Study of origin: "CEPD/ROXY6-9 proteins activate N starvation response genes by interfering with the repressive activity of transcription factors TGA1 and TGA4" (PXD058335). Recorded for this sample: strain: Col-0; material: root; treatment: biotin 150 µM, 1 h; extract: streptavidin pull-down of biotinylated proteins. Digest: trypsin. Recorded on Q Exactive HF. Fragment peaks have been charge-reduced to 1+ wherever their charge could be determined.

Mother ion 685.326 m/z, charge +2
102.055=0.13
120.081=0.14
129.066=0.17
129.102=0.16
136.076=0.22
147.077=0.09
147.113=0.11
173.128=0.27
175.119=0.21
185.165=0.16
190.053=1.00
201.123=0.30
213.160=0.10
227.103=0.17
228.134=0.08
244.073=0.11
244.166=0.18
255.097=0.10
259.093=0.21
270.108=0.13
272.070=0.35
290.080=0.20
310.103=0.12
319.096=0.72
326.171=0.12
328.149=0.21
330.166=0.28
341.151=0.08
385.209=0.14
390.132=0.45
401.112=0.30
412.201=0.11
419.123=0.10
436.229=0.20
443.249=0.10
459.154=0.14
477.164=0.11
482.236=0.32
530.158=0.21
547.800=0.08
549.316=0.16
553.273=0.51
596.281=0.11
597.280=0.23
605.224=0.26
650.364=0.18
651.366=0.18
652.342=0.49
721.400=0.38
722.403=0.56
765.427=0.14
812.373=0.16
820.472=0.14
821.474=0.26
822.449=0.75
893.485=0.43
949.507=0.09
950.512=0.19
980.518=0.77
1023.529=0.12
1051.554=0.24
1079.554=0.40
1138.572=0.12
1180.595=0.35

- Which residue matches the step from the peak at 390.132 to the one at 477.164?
  gap=87.032; residue=serine (S); residue mass=87.032

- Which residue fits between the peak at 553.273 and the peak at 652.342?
  That is a gap of 99.069, so it matches valine (V) (residue mass 99.068).

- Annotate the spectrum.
  175.119 -> y1 +R, 482.236 -> y4 +GSY, 553.273 -> y5 +A, 652.342 -> y6 +V, 765.427 -> y7 +L, 822.449 -> y8 +G, 893.485 -> y9 +A, 980.518 -> y10 +S, 1051.554 -> y11 +A, 1180.595 -> y12 +E, 190.053 -> b1 +(ac)-M(ox), 319.096 -> b2 +E, 390.132 -> b3 +A, 477.164 -> b4 +S, 605.224 -> b6 +AG, 255.097 -> b2-CH4SO, 459.154 -> b4-H2O, 129.066 -> int(AG), 185.165 -> int(LV-CO), 213.160 -> int(LV), 228.134 -> int(VAG), 102.055 -> imm E, 136.076 -> imm Y

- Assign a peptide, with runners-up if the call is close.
  (ac)-M(ox)EASAGLVAGSYR 0.99

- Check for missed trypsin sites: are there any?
  Zero missed sites.

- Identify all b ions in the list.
  b1, b2, b3, b4 and b6.

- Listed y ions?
  y1, y4, y5, y6, y7, y8, y9, y10, y11 and y12.

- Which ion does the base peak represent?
  That peak, m/z 190.053, is b1: the first residue (M), charge 1+.